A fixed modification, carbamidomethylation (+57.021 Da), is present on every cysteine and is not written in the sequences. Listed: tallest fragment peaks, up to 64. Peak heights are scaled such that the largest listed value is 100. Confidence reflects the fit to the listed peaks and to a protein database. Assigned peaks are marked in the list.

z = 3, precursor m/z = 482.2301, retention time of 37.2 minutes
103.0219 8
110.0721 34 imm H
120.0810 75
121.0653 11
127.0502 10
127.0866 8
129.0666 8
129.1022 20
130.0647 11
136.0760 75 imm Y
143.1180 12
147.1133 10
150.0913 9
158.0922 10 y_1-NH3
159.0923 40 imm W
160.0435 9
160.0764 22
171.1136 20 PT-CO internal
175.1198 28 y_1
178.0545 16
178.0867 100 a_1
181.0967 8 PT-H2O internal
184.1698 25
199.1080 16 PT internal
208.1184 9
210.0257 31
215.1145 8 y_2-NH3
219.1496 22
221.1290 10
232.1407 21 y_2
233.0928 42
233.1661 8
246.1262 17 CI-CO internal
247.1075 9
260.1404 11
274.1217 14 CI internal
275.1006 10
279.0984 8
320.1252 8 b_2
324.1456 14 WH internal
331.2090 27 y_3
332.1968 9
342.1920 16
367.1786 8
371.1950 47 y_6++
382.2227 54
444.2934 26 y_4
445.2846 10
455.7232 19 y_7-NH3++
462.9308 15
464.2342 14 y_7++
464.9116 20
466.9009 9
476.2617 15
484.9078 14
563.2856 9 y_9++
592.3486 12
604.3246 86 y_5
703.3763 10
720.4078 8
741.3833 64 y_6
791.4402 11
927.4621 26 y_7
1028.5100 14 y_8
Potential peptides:
1) (+42.01)-YNPTWHCIVGR, very high
Theoretical neutral mass: 1443.6718 Da
Error: -2.3 ppm
Bond coverage: 9 of 10
Measured neutral mass: 1443.668 Da
Stretches of unproven order: Y1-N2

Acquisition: organism=Homo sapiens. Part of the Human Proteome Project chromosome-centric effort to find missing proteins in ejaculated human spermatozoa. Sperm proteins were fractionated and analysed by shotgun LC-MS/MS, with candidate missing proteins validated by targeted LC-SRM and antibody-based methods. Sample details: material: ejaculated spermatozoa. The digest was prepared with trypsin. The spectra were recorded with HCD fragmentation.